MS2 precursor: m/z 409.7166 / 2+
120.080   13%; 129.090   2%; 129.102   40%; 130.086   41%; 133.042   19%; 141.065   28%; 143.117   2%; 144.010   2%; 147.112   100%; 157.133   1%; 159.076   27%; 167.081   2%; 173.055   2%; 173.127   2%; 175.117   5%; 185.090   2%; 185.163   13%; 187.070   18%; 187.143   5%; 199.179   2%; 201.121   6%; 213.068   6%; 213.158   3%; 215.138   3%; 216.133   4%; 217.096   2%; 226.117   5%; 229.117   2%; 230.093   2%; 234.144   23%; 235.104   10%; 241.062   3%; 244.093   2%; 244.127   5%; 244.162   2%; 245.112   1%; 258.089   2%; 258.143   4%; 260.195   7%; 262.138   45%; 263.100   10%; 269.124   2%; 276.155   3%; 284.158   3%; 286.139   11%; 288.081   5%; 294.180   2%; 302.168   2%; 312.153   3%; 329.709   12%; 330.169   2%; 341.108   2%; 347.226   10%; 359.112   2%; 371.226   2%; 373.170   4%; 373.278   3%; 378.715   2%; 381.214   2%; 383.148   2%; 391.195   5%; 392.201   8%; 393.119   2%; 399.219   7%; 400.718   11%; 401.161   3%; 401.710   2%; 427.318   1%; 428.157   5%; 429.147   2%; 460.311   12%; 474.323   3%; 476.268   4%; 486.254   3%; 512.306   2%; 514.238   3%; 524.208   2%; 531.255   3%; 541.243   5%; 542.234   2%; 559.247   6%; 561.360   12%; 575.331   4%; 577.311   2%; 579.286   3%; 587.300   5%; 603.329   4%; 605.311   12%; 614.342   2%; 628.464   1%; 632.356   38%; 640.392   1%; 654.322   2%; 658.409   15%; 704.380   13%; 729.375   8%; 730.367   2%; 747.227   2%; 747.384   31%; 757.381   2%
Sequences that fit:
* ADGDLLSK	99%
Molecular formula: C34H59N9O14 | Theoretical neutral mass: 817.4181 Da | Source protein: Kinesin-like protein (bmk-1, G5ECF4) | Location: 548-555 | Protein's organism: Caenorhabditis elegans | Order not fixed by the main ion series: none
Annotation: 147.11 y1; 130.09 y1-NH3; 129.10 y1-H2O; 632.36 y6; 747.38 y7; 159.08 a2; 234.14 y2; 187.07 b2; 460.31 y4; 286.14 internal GDL; 347.23 y3; 729.38 y7-H2O; 399.22 internal GDLL; 201.12 internal LS; 288.08 internal DGD; 575.33 y5; 216.13 y2-H2O; 229.12 internal DL; 244.09 b3; 173.13 internal LS-CO; 173.06 internal DG; 614.34 y6-H2O; 341.11 b4-H2O

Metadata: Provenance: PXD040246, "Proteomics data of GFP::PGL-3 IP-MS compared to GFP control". Organism of origin: Caenorhabditis elegans. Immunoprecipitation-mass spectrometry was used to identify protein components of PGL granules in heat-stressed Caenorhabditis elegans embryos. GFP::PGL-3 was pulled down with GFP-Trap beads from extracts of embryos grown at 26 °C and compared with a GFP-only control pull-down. Recorded for this sample: material: embryos; treatment: heat stress (26 °C); extract: GFP-Trap immunoprecipitation. Digestion enzyme: trypsin. These are HCD spectra acquired on Orbitrap Exploris 480.